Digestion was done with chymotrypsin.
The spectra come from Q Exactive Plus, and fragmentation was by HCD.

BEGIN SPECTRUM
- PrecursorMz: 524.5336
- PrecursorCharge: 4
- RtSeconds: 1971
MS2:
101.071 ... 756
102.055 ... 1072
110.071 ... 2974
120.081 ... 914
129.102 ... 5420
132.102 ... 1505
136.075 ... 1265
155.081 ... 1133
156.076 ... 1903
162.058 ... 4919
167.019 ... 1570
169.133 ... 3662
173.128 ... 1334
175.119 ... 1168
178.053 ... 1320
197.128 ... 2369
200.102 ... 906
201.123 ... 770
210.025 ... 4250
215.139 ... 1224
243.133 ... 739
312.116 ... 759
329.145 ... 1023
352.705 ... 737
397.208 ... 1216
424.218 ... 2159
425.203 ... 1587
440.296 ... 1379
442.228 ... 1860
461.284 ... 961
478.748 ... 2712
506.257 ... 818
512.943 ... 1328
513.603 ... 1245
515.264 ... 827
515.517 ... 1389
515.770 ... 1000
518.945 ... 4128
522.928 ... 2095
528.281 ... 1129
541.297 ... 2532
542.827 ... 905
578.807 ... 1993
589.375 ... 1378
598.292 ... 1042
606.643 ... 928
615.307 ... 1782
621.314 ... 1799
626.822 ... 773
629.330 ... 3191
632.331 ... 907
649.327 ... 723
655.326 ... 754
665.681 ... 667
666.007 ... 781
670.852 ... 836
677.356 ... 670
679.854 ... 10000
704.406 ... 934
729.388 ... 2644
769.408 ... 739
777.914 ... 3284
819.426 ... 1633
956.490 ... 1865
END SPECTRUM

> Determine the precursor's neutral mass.
Neutral mass: 2094.105 Da; formula: (m/z − 1.00728) × 4.

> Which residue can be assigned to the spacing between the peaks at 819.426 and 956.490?
The spacing comes out at 137.064. That corresponds to histidine (H), residue mass 137.059.

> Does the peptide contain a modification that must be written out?
No, none.

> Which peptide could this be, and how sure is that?
QAEIVPVTTTVHDDKGTKR
Estimated confidence: near certain

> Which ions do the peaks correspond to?
175.12 y1, 461.28 y4, 589.38 y5, 197.13 y5^3+, 704.41 y6, 352.71 y6^2+, 819.43 y7, 956.49 y8, 478.75 y8^2+, 528.28 y9^2+, 578.81 y10^2+, 629.33 y11^2+, 679.85 y12^2+, 729.39 y13^2+, 777.91 y14^2+, 518.95 y14^3+, 200.10 b2, 329.15 b3, 442.23 b4, 541.30 b5, 670.85 y12-H2O^2+, 312.12 b3-NH3, 424.22 b4-H2O, 425.20 b4-NH3, 101.07 a1, 173.13 internal VT-CO, 201.12 internal VT, 215.14 internal EI-CO, 243.13 internal EI, 102.06 immonium E, 110.07 immonium H

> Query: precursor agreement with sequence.
Expected m/z 524.5340; deviation -0.8 ppm.